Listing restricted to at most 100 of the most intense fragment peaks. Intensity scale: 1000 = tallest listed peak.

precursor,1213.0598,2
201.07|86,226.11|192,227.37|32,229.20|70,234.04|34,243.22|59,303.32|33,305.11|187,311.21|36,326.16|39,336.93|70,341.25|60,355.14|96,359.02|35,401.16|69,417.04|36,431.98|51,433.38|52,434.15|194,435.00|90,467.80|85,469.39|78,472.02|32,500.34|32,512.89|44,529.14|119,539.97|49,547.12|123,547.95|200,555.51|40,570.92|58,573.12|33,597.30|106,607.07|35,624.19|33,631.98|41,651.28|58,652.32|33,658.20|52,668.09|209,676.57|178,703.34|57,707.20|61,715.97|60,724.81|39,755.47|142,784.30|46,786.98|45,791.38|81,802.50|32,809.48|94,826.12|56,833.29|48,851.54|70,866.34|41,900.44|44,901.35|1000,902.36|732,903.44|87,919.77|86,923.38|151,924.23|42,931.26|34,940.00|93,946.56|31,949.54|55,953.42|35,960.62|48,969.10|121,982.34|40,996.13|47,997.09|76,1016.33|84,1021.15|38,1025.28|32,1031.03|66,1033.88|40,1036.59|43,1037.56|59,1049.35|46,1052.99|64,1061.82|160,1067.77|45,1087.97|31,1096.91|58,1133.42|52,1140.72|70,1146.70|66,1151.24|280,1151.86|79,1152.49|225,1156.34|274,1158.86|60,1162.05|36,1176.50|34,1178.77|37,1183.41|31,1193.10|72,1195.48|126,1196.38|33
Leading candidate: DIMEYRDLDEEDPKEIEASK [secure]
Mods: none; Theoretical neutral mass: 2424.1003 Da; Mass error: +2.0 ppm; Share of listed intensity explained: 39%; Backbone bonds with an ion: 10 of 19; Source protein: Succinate--CoA ligase [ADP-forming] subunit beta (sucC, P80886); Position in protein: 228-247; Precursor neutral mass: 2424.105 Da
Fragment assignments: 201.07 a2, 234.04 y2, 305.11 y3, 434.15 y4, 529.14 y5-H2O, 547.12 y5, 624.19 a5, 791.38 b6-NH3, 809.48 y14 2+, 901.35 y8, 902.36 y8 isotope, 923.38 b7, 924.23 b7 isotope, 940.00 b15 2+, 969.10 y16 2+, 1016.33 y9, 1133.42 b9-H2O, 1151.24 b9

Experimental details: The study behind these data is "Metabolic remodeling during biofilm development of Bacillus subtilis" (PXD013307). Species sampled: Bacillus subtilis subsp. subtilis NCIB 3610 = ATCC 6051 = DSM 10. The proteins had been digested by trypsin. Dissociation method: HCD. The fragment scans are low resolution (about ±0.5 m/z).